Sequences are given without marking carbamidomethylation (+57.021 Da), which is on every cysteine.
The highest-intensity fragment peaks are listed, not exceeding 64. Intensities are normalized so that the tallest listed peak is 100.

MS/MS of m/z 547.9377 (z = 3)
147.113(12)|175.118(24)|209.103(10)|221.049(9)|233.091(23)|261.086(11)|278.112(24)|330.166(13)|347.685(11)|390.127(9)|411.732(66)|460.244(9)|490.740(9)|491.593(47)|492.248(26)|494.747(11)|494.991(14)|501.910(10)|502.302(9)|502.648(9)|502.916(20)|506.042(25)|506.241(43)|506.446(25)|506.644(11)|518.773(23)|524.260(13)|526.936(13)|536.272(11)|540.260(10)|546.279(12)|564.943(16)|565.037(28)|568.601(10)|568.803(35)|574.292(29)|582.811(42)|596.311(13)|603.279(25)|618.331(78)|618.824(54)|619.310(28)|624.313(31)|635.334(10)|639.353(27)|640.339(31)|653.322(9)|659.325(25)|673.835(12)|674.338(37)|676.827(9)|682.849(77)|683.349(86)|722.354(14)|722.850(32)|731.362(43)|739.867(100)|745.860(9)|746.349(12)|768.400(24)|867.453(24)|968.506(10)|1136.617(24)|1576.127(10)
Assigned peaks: 147.113 (y1) | 261.086 (b2-NH3) | 278.112 (b2) | 390.127 (b3-NH3) | 411.732 (y6^2+) | 460.244 (y7-H2O^2+) | 518.773 (y8^2+) | 574.292 (y9-NH3^2+) | 582.811 (y9^2+) | 618.331 (y10^2+) | 673.835 (y11-H2O^2+) | 674.338 (y11-NH3^2+) | 682.849 (y11^2+) | 683.349 (y11^2+ 13C) | 731.362 (y12-NH3^2+) | 739.867 (y12^2+)
Match: YNEAQVDFRERSK (prob. 99%)
Calculated mass: 1640.7907 Da; Precursor mass error: +0.4 ppm; Neutral mass: 1640.791 Da; Residues the ladder does not order: V6-D7, F8-S12

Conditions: Biological source: Homo sapiens. Recorded for this sample: strain: NB4; material: cells; medium: RPMI-1640; method: label-free nanoLC-MS/MS, Q Exactive, Top10 HCD. Proteolysis was carried out with trypsin. Spectra were acquired by HCD fragmentation.